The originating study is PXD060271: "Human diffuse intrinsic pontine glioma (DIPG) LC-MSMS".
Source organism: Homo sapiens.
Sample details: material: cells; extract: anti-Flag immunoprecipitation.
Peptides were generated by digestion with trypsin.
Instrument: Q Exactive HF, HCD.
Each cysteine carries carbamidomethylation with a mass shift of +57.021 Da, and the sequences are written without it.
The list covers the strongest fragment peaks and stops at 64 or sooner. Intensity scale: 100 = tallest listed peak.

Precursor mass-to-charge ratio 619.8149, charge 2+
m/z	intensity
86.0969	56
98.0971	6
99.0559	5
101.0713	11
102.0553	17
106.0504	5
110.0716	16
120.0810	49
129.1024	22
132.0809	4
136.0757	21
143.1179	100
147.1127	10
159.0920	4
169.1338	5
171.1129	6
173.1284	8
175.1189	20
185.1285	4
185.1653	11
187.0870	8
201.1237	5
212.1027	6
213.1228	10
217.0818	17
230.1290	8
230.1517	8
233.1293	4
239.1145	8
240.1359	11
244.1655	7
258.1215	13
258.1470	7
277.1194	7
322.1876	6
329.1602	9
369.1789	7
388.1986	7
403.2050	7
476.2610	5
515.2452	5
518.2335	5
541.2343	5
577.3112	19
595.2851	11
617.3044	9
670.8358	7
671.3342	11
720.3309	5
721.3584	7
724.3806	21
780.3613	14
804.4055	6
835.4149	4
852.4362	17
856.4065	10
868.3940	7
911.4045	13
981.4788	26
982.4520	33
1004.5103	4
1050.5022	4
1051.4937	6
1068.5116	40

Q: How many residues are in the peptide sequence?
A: The peptide has 11 residues.

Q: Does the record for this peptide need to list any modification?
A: Yes, the peptide is modified: oxidation on M5.

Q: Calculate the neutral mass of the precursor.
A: 1237.615 Da [(m/z − 1.00728) × 2].

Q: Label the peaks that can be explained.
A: 175.12 is y1 +R | 322.19 is y2 +F | 721.36 is y6 | 868.39 is y7 +M(ox) | 981.48 is y8 +I | 1068.51 is y9 +S | 171.11 is b2 +AV | 258.15 is b3 +S | 1004.51 is y9-CH4SO | 1050.50 is y9-H2O | 1051.49 is y9-NH3 | 240.14 is b3-H2O | 143.12 is a2 | 230.15 is a3 | 173.13 is internal SI-CO | 201.12 is internal SI | 86.10 is imm L/I | 102.06 is imm E | 120.08 is imm F

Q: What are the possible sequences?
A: AVSIM(ox)GNEVFR
Confidence: very high, 99%

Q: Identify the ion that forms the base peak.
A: Ion: a2. m/z: 143.1179. Corresponds to the first 2 residues (AV), charge 1+, minus CO.

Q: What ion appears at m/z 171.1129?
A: That peak, m/z 171.1129, is b2: the first 2 residues (AV), charge 1+.

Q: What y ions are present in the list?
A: y1, y2, y6, y7, y8 and y9.

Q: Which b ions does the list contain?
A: b2 and b3.